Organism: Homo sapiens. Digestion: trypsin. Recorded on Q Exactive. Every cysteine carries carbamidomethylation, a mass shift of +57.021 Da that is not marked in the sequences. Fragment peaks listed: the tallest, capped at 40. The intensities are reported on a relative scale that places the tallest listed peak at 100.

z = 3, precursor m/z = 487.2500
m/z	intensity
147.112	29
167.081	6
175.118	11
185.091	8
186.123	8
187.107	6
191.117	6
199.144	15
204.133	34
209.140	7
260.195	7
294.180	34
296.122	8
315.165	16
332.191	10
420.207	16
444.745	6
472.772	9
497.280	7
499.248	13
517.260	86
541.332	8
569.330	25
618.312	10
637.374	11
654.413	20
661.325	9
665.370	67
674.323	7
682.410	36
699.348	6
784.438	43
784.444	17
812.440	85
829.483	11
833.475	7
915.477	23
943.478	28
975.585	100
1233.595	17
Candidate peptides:
* [Delta:H(2)C(2)]-ISNRPAFMPSEGK, 0.45
* [Delta:H(2)C(2)]-LSNRPAFMPSEGK, 0.45
The sequence fits with Ile and with Leu.
Precursor neutral mass: 1458.728 Da
What each peak is, assuming the first:
y1: 147.112
internal PS-H2O: 167.081
internal PS: 185.091
y2-H2O: 186.123
y2-NH3: 187.107
a2: 199.144
y2: 204.133
y3-H2O: 315.165
y4: 420.207
b4: 497.280
y5-H2O: 499.248
y5: 517.260
a6: 637.374
b6: 665.370
a7: 784.444
b7: 812.440
a8: 915.477
b8: 943.478
y11: 1233.595